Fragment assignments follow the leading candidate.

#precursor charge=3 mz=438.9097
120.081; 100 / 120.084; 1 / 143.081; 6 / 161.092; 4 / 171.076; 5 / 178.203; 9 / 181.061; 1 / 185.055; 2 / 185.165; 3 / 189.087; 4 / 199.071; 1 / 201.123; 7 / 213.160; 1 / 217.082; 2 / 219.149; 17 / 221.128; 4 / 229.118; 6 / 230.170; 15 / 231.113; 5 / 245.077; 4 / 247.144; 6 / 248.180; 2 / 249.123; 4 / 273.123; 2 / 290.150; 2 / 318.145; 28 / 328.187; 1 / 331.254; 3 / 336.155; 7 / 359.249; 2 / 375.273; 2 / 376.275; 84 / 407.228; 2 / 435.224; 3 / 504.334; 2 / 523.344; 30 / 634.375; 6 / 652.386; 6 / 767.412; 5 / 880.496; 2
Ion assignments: imm F at 120.081 | a2 at 161.092 | b2-H2O at 171.076 | VL-CO internal at 185.165 | b2 at 189.087 | LD-CO internal at 201.123 | VL internal at 213.160 | DE-CO internal at 217.082 | FV-CO internal at 219.149 | TF-CO internal at 221.128 | LD internal at 229.118 | tag ion at 230.170 | TF-H2O internal at 231.113 | DE internal at 245.077 | FV internal at 247.144 | TF internal at 249.123 | b3-H2O at 318.145 | VLD internal at 328.187 | b3 at 336.155 | y1-NH3 at 359.249 | y1 at 376.275 | a4 at 407.228 | b4 at 435.224 | y2 at 523.344 | y3-H2O at 634.375 | y3 at 652.386 | y4 at 767.412 | y5 at 880.496
Interpretation: STFVLDEFK[+229.1629]
Estimated confidence: 99%
Mods: a TMT 6/10/11-plex tag on K9
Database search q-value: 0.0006
Source protein: Elongation factor 1-gamma (Eef1g, Q9D8N0)
Protein positions: 286-294
Organism: Mus musculus
Precursor neutral mass: 1313.707 Da
Order not shown by the fragments: S1-T2

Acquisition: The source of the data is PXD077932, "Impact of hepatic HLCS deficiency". This one is from Mus musculus. Sample details: run type: fraction series; material: liver; genotype: Hlcs floxed; time: 24 h fasted; tmt mix: eGFP-injected control and iCre-injected Hlcs liver knockout; fraction: 15. Proteins were digested with trypsin. Instrument: Orbitrap Fusion Lumos; fragmentation: HCD.